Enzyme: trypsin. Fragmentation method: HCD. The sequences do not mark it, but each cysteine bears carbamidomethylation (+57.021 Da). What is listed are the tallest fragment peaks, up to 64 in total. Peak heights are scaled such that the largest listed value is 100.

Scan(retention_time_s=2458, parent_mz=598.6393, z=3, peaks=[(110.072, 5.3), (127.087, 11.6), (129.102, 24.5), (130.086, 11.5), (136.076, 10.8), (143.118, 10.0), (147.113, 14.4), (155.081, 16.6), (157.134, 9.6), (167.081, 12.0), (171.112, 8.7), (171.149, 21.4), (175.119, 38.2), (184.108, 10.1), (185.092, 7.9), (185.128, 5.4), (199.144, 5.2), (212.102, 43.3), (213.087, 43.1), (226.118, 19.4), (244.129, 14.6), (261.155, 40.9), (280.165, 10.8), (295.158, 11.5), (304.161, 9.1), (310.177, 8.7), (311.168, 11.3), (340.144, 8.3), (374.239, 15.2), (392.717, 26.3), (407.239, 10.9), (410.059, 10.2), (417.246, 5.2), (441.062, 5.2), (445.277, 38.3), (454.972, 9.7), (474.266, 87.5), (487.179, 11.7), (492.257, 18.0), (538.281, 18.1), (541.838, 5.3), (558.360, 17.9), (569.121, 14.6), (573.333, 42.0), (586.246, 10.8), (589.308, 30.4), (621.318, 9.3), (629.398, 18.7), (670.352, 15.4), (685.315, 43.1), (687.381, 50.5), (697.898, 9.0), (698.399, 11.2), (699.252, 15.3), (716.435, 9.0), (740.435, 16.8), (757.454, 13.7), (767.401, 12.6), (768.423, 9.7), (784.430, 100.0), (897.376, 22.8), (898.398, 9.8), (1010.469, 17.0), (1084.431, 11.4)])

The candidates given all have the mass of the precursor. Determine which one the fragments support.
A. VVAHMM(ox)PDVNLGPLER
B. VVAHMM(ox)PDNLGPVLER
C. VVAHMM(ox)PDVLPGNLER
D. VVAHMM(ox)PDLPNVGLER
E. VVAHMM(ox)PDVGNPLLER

D; VVAHMM(ox)PDLPNVGLER.

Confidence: 95%
Assignments: 175.119 -> y1, 304.161 -> y2, 417.246 -> y3, 474.266 -> y4, 573.333 -> y5, 687.381 -> y6, 784.430 -> y7, 392.717 -> y7 2+, 199.144 -> b2, 407.239 -> b4, 538.281 -> b5, 685.315 -> b6, 1010.469 -> b9, 670.352 -> y6-NH3, 767.401 -> y7-NH3, 621.318 -> b6-CH4SO, 171.149 -> a2, 143.118 -> int. VA-CO, 171.112 -> int. VA, 184.108 -> int. PN-CO, 185.092 -> int. PD-CO, 212.102 -> int. PN, 213.087 -> int. PD, 311.168 -> int. PNV, 340.144 -> int. AHM, 487.179 -> int. AHMM(ox), 110.072 -> imm H